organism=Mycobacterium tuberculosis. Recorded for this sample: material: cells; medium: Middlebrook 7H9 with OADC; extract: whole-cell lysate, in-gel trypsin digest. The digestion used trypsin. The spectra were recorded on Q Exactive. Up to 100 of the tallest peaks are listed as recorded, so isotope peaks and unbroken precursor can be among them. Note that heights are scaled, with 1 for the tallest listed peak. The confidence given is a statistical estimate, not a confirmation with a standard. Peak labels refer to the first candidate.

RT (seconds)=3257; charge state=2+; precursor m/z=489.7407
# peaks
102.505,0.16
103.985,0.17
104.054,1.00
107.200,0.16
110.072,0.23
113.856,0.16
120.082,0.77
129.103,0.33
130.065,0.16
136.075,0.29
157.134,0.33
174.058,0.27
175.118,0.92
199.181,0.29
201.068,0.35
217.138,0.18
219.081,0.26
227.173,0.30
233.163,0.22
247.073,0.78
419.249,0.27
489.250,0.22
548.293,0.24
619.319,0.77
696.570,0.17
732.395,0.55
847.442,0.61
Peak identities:
y1: 175.118
y3: 419.249
y4: 548.293
y5: 619.319
y6: 732.395
y7: 847.442
b2: 247.073
a2: 219.081
imm. M: 104.054
First choice: MDLAEMLR
Est. probability: 0.99
PTMs: none; Monoisotopic mass: 977.4674 Da; Bond coverage: 6 of 7; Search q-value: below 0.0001; Protein: Transcriptional regulatory protein PdtaR (pdtaR, P9WGM3); Protein positions: 27-34; Taxon: Mycobacterium tuberculosis; Precursor neutral mass: 977.467 Da; Residues the ladder does not order: M6-L7